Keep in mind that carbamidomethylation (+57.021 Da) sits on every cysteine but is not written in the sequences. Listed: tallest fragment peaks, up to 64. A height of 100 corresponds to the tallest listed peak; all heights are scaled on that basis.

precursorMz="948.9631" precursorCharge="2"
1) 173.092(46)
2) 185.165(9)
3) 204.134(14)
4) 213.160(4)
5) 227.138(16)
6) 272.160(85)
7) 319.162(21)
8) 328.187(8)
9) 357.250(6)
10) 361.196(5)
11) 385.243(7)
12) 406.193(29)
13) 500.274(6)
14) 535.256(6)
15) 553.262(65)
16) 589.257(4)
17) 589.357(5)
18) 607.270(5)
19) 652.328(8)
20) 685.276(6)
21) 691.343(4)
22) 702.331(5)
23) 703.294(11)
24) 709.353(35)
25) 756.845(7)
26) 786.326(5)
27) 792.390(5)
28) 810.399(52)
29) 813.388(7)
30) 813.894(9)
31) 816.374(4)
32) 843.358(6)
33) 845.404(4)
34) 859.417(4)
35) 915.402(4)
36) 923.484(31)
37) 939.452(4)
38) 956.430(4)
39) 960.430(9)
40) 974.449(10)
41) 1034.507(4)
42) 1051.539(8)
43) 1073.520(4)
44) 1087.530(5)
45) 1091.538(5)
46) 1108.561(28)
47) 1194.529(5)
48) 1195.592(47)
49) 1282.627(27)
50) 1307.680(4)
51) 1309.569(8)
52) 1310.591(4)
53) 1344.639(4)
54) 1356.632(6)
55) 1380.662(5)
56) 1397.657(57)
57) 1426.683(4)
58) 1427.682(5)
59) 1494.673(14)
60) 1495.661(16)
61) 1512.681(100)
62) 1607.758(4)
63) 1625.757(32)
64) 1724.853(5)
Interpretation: TAVIDN(+0.98)SSGQITGVFSN(+0.98)GK
Certainty: near certain, 99%
Other candidates: none
Modified residues: deamidation on N6 and deamidation on N17
Explained intensity: 85%
Backbone bonds with an ion: 16 of 18
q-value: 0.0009
From protein: ATP-dependent zinc metalloprotease FtsH (ftsH1, A0A0D8FZ00)
Protein positions: 91-109
Neutral mass: 1895.912 Da
Order not fixed by the main ion series: T1-A2, G18-K19
Peaks accounted for: b2 173.092; int(VI-CO) 185.165; y2 204.134; int(VI) 213.160; b3 272.160; y3 319.162; int(VID) 328.187; a4 357.250; b4 385.243; y4 406.193; b5 500.274; y5-H2O 535.256; y5 553.262; y6 652.328; y7-H2O 691.343; b7 702.331; y7 709.353; y15++ 756.845; y8-H2O 792.390; y8 810.399; y16++ 813.388; y16++ 13C 813.894; y9 923.484; b10-H2O 956.430; b10 974.449; y10-NH3 1034.507; y10 1051.539; b11 1087.530; y11-NH3 1091.538; y11 1108.561; y12 1195.592; y13 1282.627; y14 1397.657; y15-H2O 1494.673; y15-NH3 1495.661; y15 1512.681; y16-H2O 1607.758; y16 1625.757

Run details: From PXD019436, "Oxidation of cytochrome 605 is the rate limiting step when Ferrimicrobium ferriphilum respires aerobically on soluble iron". Sample: Ferrimicrobium acidiphilum DSM 19497. Sample conditions: strain: DSM 19497; material: cells. The enzyme used for digestion was trypsin. MS2 spectra: HCD, acquired on Orbitrap Fusion.